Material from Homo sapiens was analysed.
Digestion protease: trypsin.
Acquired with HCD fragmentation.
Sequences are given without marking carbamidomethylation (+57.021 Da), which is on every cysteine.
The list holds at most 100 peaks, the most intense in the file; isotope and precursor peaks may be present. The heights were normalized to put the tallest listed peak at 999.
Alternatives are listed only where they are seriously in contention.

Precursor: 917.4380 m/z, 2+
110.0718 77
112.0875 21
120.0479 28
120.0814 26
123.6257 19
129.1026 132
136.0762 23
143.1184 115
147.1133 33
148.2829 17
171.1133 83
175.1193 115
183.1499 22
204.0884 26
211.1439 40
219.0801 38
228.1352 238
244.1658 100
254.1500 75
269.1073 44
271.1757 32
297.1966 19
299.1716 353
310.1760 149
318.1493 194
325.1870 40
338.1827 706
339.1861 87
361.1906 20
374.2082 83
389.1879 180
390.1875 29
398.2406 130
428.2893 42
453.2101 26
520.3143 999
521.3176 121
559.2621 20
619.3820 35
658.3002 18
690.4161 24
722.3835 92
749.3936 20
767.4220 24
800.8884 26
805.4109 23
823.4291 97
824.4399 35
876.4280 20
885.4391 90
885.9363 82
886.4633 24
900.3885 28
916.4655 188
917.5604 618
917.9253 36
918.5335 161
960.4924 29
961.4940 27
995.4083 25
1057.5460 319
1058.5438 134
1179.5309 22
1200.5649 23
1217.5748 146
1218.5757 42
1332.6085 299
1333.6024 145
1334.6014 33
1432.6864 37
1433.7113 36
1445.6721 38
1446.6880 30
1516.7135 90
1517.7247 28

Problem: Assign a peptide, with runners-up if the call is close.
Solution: GLM(ox)AIDCPHTGIVDYR
ID confidence: confident

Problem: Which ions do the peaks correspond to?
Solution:
- imm. H, 110.0718
- imm. R-NH3, 112.0875
- imm. Y, 136.0762
- a2, 143.1184
- b2, 171.1133
- y1, 175.1193
- internal-M(ox)A, 219.0801
- b3-CH4SO, 254.1500
- b3, 318.1493
- b4-CH4SO, 325.1870
- y2, 338.1827
- y2 isotope, 339.1861
- a4, 361.1906
- b4, 389.1879
- b4 isotope, 390.1875
- y3, 453.2101
- y6, 722.3835
- y7, 823.4291
- y7 isotope, 824.4399
- prec-CH4SO++, 885.4391
- prec-CH4SO++ isotope, 885.9363
- y8, 960.4924
- y8 isotope, 961.4940
- y9, 1057.5460
- y9 isotope, 1058.5438
- y10, 1217.5748
- y10 isotope, 1218.5757
- y11, 1332.6085
- y11 isotope, 1333.6024
- y11 2nd isotope, 1334.6014
- b14-CH4SO, 1432.6864
- y13, 1516.7135
- y13 isotope, 1517.7247

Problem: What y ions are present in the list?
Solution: y1, y2, y3, y6, y7, y8, y9, y10, y11 and y13.